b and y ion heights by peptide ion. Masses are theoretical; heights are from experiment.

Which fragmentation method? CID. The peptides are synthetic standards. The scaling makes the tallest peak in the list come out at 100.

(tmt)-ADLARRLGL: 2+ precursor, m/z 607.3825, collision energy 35
> 229.658		5 (y4++)
> 301.207		5 (b1)
> 302.207		2 (y3)
> 343.227		7 (y6++)
> 378.732		2 (b5++)
> 399.769		29 (y7++)
> 416.234		78 (b2)
> 456.782		9 (b6++)
> 457.283		11 (y8++)
> 458.309		13 (y4)
> 513.325		4 (b7++)
> 529.318		23 (b3)
> 541.835		100 (b8++)
> 614.410		1 (y5)
> 685.447		18 (y6)
> 756.457		9 (b5)
> 798.531		58 (y7)
> 913.558		2 (y8)

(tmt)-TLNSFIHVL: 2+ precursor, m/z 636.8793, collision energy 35
> 368.229		5 (y3)
> 521.798		100 (b7++)
> 558.345		2 (b3)
> 571.332		48 (b8++)
> 792.445		4 (b5)
> 905.529		22 (b6)
> 1042.588		1 (b7)

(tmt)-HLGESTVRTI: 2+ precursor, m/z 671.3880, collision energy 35
> 233.150		3 (y2)
> 338.703		10 (y6++)
> 367.229		54 (b1)
> 377.208		8 (b5++)
> 389.251		8 (y3)
> 403.224		3 (y7++)
> 427.732		8 (b6++)
> 431.735		5 (y8++)
> 477.266		13 (b7++)
> 480.313		44 (b2)
> 488.319		10 (y4)
> 537.335		23 (b3)
> 555.317		100 (b8++)
> 589.367		18 (y5)
> 605.841		97 (b9++)
> 666.377		13 (b4)
> 676.399		23 (y6)
> 753.409		8 (b5)
> 805.441		5 (y7)
> 854.457		10 (b6)
> 862.463		79 (y8)
> 953.525		13 (b7)
> 975.547		74 (y9)

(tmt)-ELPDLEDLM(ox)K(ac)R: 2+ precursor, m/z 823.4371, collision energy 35
> 345.224		3 (y2)
> 359.213		38 (b1)
> 472.297		50 (b2)
> 492.260		1 (y3)
> 569.350		2 (b3)
> 587.792		5 (y9++)
> 605.344		46 (y4)
> 644.334		2 (y10++)
> 684.377		86 (b4)
> 720.371		14 (y5)
> 797.461		8 (b5)
> 849.413		3 (y6)
> 926.503		21 (b6)
> 962.498		52 (y7)
> 1041.530		100 (b7)
> 1077.525		3 (y8)
> 1154.614		11 (b8)
> 1174.577		54 (y9)
> 1287.661		14 (y10)
> 1301.650		5 (b9)
> 1471.755		5 (b10)

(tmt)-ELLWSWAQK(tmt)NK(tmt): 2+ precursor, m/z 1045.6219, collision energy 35
> 359.213		32 (b1)
> 376.276		12 (y1)
> 472.297		61 (b2)
> 490.319		19 (y2)
> 523.840		5 (y5++)
> 585.381		93 (b3)
> 616.879		7 (y6++)
> 660.395		15 (y7++)
> 753.435		26 (y8++)
> 771.460		52 (b4)
> 800.966		15 (b9++)
> 809.977		15 (y9++)
> 847.577		44 (y3)
> 857.988		19 (b10++)
> 858.492		65 (b5)
> 866.519		57 (y10++)
> 975.635		41 (y4)
> 1046.672		3 (y5)
> 1115.609		25 (b7)
> 1232.752		48 (y6)
> 1243.667		19 (b8)
> 1319.784		100 (y7)
> 1505.863		66 (y8)
> 1600.925		16 (b9)
> 1618.947		20 (y9)
> 1714.968		11 (b10)
> 1732.031		15 (y10)

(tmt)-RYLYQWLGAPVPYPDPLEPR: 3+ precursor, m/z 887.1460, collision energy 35
> 272.172		6 (y2)
> 386.271		1 (b1)
> 412.219		4 (y7++)
> 477.274		3 (b5++)
> 493.751		1 (y8++)
> 542.277		11 (y9++)
> 570.314		7 (b6++)
> 611.351		100 (y5)
> 626.856		20 (b7++)
> 640.338		6 (y11++)
> 655.366		26 (b8++)
> 675.856		2 (y12++)
> 690.885		72 (b9++)
> 704.367		2 (y13++)
> 726.378		2 (y6)
> 739.411		17 (b10++)
> 760.909		2 (y14++)
> 788.945		100 (b11++)
> 823.431		24 (y7)
> 825.482		3 (b4)
> 837.472		2 (b12++)
> 853.949		6 (y15++)
> 919.004		13 (b13++)
> 953.541		4 (b5)
> 986.494		4 (y8)
> 999.510		2 (y17++)
> 1025.043		98 (b15++)
> 1083.547		60 (y9)
> 1130.112		3 (b17++)
> 1139.620		3 (b6)
> 1182.615		2 (y10)
> 1194.633		44 (b18++)
> 1243.160		3 (b19++)
> 1252.704		9 (b7)
> 1279.668		34 (y11)
> 1309.725		4 (b8)
> 1380.763		26 (b9)
> 1407.727		7 (y13)
> 1520.811		1 (y14)
> 1576.884		17 (b11)

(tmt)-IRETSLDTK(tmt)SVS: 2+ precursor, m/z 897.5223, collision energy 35
> 343.254		2 (b1)
> 499.355		4 (b2)
> 522.798		2 (b7++)
> 628.398		3 (b3)
> 649.408		4 (y4)
> 726.399		2 (y11++)
> 729.446		5 (b4)
> 750.456		80 (y5)
> 751.951		31 (b9++)
> 795.467		26 (b10++)
> 816.478		2 (b5)
> 845.001		37 (b11++)
> 865.483		7 (y6)
> 929.562		4 (b6)
> 978.567		2 (y7)
> 1044.589		100 (b7)
> 1065.599		3 (y8)
> 1145.636		2 (b8)
> 1166.647		6 (y9)
> 1295.689		5 (y10)

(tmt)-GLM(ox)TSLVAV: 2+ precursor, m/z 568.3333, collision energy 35
> 189.123		18 (y2)
> 288.192		9 (y3)
> 848.475		64 (b6)
> 849.475		18 (y8)
> 947.543		100 (b7)

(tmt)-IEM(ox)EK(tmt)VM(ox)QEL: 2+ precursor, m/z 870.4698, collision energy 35
> 343.254		11 (b1)
> 472.297		23 (b2)
> 536.238		4 (y4)
> 553.320		8 (b5++)
> 602.854		21 (b6++)
> 619.332		4 (b3)
> 635.307		3 (y5)
> 676.372		35 (b7++)
> 699.346		4 (y9++)
> 740.401		51 (b8++)
> 748.375		15 (b4)
> 804.922		100 (b9++)
> 992.565		13 (y6)
> 1105.633		6 (b5)
> 1121.607		5 (y7)
> 1204.701		22 (b6)
> 1268.643		10 (y8)
> 1351.737		2 (b7)
> 1397.685		7 (y9)

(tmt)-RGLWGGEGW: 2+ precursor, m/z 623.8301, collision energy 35
> 205.097		7 (y1)
> 262.119		16 (y2)
> 371.732		8 (b4++)
> 386.271		9 (b1)
> 391.161		1 (y3)
> 400.242		10 (b5++)
> 428.753		14 (b6++)
> 443.293		5 (b2)
> 448.183		3 (y4)
> 493.274		100 (b7++)
> 505.204		7 (y5)
> 521.785		60 (b8++)
> 556.377		19 (b3)
> 691.283		10 (y6)
> 742.456		9 (b4)
> 799.478		7 (b5)
> 804.367		3 (y7)
> 856.499		14 (b6)
> 861.389		2 (y8)
> 985.542		13 (b7)
> 1042.563		12 (b8)

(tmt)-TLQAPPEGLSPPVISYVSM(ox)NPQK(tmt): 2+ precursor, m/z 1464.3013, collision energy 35
> 444.302		6 (b2)
> 504.334		1 (y2)
> 572.361		52 (b3)
> 601.387		35 (y3)
> 643.398		87 (b4)
> 715.430		16 (y4)
> 740.450		9 (b5)
> 755.910		3 (y11++)
> 852.963		7 (y13++)
> 862.465		4 (y5)
> 949.497		20 (y6)
> 966.546		32 (b7)
> 1023.567		12 (b8)
> 1048.566		7 (y7)
> 1094.580		3 (y18++)
> 1136.651		48 (b9)
> 1143.106		75 (y19++)
> 1178.625		7 (y20++)
> 1211.629		9 (y8)
> 1223.683		100 (b10)
> 1298.661		33 (y9)
> 1320.736		3 (b11)
> 1411.745		14 (y10)
> 1417.789		3 (b12)
> 1516.857		16 (b13)
> 1607.866		7 (y12)
> 1629.941		23 (b14)
> 1704.919		88 (y13)
> 1716.973		4 (b15)
> 1791.951		29 (y14)
> 1880.037		7 (b16)
> 1905.035		3 (y15)
> 1962.057		16 (y16)
> 1979.105		14 (b17)

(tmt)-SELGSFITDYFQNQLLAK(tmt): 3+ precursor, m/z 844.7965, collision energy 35
> 376.276		87 (y1)
> 401.273		4 (y5++)
> 446.245		9 (b2)
> 447.313		67 (y2)
> 458.295		4 (y6++)
> 522.324		2 (y7++)
> 559.329		13 (b3)
> 560.397		56 (y3)
> 595.858		4 (y8++)
> 616.350		4 (b4)
> 673.481		49 (y4)
> 677.390		9 (y9++)
> 703.382		18 (b5)
> 734.904		13 (y10++)
> 785.427		22 (y11++)
> 801.540		44 (y5)
> 850.451		4 (b6)
> 915.582		24 (y6)
> 959.020		4 (y14++)
> 963.535		18 (b7)
> 987.530		24 (y15++)
> 1043.641		100 (y7)
> 1044.072		27 (y16++)
> 1064.583		11 (b8)
> 1108.594		2 (y17++)
> 1179.609		13 (b9)
> 1190.709		13 (y8)
> 1342.673		13 (b10)
> 1353.773		2 (y9)
> 1489.741		11 (b11)
> 1617.800		4 (b12)

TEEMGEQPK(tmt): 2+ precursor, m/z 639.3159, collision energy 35
> 231.098		3 (b2)
> 360.140		12 (b3)
> 376.276		12 (y1)
> 459.749		6 (y6++)
> 473.328		100 (y2)
> 491.181		10 (b4)
> 524.271		16 (y7++)
> 548.202		3 (b5)
> 588.792		9 (y8++)
> 601.387		32 (y3)
> 677.245		12 (b6)
> 730.430		4 (y4)
> 787.451		28 (y5)
> 805.303		47 (b7)
> 902.356		2 (b8)
> 918.492		8 (y6)
> 1047.534		3 (y7)